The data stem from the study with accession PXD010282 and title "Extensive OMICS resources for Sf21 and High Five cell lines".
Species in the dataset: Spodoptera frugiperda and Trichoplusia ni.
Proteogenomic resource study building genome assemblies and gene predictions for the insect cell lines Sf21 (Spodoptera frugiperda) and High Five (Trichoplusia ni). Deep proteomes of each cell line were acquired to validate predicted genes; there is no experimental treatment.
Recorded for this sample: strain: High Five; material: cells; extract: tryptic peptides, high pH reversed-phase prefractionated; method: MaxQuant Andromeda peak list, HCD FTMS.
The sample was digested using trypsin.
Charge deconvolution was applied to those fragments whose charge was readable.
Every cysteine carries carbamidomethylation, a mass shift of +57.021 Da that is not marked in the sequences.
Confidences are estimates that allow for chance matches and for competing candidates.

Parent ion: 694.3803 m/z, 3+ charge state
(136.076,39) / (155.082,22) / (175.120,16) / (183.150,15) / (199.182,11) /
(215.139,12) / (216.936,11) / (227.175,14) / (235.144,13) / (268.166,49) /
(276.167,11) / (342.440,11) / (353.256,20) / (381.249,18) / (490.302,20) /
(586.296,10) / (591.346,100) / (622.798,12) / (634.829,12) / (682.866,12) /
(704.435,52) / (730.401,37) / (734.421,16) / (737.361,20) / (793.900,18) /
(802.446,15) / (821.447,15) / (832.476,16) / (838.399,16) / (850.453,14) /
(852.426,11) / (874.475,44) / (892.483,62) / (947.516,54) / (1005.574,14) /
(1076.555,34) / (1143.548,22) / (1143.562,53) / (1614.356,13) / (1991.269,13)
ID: ILHEQLSAIEDQLTTITR
ID confidence: confident, 99%
Alternatives: none in contention
Theoretical neutral mass: 2080.1164 Da
Protein match: Transmembrane GTPase Marf (LOC113504448, A0A7E5WP95)
Position in protein: 401-418
Fragment ions: 591.346 y5; 892.483 b8; 947.516 y8; 704.435 y6; 874.475 b8-H2O; 1076.555 y9; 490.302 y4; 734.421 b6; 175.120 y1; 832.476 y7; 821.447 b7; 227.175 b2; 850.453 y15-H2O^2+; 1005.574 b9; 215.139 int(LT); 276.167 y2; 199.182 a2